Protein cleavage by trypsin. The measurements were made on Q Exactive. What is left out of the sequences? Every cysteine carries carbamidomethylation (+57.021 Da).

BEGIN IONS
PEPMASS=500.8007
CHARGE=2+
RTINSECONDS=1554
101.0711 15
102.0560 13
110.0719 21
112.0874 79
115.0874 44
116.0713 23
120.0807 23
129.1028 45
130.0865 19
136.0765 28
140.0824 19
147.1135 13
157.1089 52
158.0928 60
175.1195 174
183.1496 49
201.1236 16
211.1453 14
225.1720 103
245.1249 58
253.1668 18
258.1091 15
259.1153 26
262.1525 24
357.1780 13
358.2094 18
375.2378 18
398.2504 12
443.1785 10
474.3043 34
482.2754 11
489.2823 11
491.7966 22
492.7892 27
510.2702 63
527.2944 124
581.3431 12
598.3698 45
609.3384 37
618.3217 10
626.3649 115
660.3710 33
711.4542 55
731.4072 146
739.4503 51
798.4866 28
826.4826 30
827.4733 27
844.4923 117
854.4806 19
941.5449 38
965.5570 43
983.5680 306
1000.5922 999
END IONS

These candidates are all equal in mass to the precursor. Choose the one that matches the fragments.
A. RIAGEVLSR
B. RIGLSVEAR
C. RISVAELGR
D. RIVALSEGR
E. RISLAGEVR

Result: A, RIAGEVLSR. Count the b and y ions that match: 12 for A, 4 for B, 4 for C, 4 for D and 5 for E.

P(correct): 0.99
What each peak is: 102.06 imm(E) | 112.09 imm(R-NH3) | 157.11 y1-H2O | 158.09 y1-NH3 | 175.12 y1 | 245.12 y2-NH3 | 253.17 b2-NH3 | 258.11 internal AGE | 262.15 y2 | 357.18 internal AGEV | 358.21 y3-NH3 | 375.24 y3 | 398.25 b4 | 474.30 y4 | 491.80 parent-H2O++ | 510.27 b5-NH3 | 527.29 b5 | 598.37 a6 | 609.34 b6-NH3 | 626.36 b6 | 660.37 y6 | 711.45 a7 | 731.41 y7 | 739.45 b7 | 798.49 a8 | 826.48 b8 | 827.47 y8-NH3 | 844.49 y8 | 1000.59 parent